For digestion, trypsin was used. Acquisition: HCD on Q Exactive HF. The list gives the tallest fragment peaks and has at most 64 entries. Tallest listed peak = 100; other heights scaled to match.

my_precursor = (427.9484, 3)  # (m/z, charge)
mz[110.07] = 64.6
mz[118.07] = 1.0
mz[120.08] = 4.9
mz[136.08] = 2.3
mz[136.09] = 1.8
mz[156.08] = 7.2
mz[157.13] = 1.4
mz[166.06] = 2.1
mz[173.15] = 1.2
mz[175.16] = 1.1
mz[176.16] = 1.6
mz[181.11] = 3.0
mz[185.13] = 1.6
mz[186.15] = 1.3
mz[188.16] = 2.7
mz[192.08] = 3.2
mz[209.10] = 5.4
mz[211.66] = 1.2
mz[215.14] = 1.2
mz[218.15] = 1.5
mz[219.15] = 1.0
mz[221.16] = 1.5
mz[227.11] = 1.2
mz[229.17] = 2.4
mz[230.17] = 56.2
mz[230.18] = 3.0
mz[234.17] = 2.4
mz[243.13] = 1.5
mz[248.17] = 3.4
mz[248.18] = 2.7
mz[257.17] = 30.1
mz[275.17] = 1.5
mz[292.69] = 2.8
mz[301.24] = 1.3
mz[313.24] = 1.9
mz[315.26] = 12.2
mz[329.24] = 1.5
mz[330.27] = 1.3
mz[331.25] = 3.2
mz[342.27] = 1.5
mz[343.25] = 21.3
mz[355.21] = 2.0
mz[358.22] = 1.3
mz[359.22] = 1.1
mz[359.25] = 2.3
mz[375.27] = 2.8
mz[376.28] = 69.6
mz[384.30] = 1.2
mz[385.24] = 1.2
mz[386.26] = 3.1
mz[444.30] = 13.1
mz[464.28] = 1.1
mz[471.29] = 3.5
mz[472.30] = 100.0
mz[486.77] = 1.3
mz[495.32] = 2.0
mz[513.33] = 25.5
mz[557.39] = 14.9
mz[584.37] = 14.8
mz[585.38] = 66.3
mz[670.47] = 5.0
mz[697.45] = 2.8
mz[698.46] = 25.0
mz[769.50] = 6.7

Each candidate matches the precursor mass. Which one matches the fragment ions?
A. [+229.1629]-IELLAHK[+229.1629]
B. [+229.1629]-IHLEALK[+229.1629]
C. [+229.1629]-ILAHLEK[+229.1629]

Option A, [+229.1629]-IELLAHK[+229.1629].

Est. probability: 0.99
Peak identities: y1 376.28, y2 513.33, y2++ 257.17, y3 584.37, y3++ 292.69, y4 697.45, b1 343.25, b2 472.30, b3 585.38, b4 698.46, b5 769.50, y1-NH3 359.25, y2-H2O 495.32, a1 315.26, a2 444.30, a3 557.39, a4 670.47, LA-CO internal 157.13, AH-CO internal 181.11, LA internal 185.13, AH internal 209.10, EL-CO internal 215.14, EL internal 243.13, imm(H) 110.07, cleaved tag 230.17